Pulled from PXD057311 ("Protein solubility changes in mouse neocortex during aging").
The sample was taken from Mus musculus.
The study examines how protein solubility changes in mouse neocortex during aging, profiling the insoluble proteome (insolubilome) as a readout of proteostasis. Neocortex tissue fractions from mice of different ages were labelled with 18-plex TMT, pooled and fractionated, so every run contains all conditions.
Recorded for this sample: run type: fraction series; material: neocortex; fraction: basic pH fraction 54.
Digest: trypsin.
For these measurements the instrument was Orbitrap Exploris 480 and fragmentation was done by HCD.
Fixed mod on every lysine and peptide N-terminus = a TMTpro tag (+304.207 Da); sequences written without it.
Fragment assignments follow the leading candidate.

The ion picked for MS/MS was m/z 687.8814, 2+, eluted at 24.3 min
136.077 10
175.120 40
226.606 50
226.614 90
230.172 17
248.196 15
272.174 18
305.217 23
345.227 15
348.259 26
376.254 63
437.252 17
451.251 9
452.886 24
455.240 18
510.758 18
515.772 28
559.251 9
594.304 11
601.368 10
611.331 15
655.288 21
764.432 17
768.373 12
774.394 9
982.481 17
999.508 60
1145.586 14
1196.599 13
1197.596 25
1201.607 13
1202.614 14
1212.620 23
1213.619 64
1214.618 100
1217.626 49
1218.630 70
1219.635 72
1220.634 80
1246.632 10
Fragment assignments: 175.120 (y1) | 345.227 (y3) | 611.331 (y5) | 774.394 (y6) | 999.508 (y8) | 376.254 (b1) | 601.368 (b3) | 764.432 (b4) | 451.251 (b5^2) | 515.772 (b6^2) | 594.304 (y5-NH3) | 982.481 (y8-NH3) | 348.259 (a1) | 655.288 (int. PQYHE) | 768.373 (int. PQYHEI) | 136.077 (immonium Y) | 305.217 (whole tag)
Peptide matches: {"APQYHEIGR": "near certain"}
PTMs: only the fixed ones | Error: +7.7 ppm | Matched intensity: 32% | Bond coverage: 6 of 8 | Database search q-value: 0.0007 | Source protein: Sodium bicarbonate cotransporter 3 (Slc4a7, Q8BTY2) | Measured neutral mass: 1373.748 Da | Order not fixed by the main ion series: P2-Q3, I7-G8